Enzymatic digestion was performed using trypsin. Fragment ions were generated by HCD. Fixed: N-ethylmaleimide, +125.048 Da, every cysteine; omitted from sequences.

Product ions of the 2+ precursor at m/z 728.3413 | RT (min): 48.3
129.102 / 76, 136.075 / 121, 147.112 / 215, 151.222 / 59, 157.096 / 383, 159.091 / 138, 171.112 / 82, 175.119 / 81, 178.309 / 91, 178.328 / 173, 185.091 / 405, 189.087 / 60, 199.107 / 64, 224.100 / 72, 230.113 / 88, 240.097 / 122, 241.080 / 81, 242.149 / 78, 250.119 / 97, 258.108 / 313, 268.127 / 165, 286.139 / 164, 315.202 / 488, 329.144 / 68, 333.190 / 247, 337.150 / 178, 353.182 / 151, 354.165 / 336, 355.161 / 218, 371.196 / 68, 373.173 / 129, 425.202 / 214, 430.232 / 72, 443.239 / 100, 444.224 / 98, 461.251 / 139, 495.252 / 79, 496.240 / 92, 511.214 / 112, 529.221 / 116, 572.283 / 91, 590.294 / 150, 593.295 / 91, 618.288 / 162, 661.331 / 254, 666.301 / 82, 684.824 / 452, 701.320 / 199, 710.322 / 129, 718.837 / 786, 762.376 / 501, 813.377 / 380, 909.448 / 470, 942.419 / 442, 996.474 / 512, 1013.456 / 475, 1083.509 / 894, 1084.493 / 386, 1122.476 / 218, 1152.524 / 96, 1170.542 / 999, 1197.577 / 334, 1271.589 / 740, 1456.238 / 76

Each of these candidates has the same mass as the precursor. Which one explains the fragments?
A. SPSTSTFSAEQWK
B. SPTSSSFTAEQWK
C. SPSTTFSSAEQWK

B - SPTSSSFTAEQWK. The number of matched b and y ions is 11 for A, 15 for B and 10 for C.

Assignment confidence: 0.99
Explained peaks: y1 (147.112); y2 (333.190); y3 (461.251); y4 (590.294); y5 (661.331); y6 (762.376); y7 (909.448); y8 (996.474); y9 (1083.509); y10 (1170.542); y11 (1271.589); y12^2 (684.824); b2 (185.091); b3 (286.139); b4 (373.173); y1-H2O (129.102); y3-H2O (443.239); y3-NH3 (444.224); y4-H2O (572.283); y10-H2O (1152.524); b3-H2O (268.127); b4-H2O (355.161); b6-H2O (529.221); a2 (157.096); internal PT-CO (171.112); internal TS (189.087); internal PT (199.107); internal EQ-CO (230.113); internal EQ-H2O (240.097); internal EQ (258.108); internal AEQ (329.144); imm. W (159.091)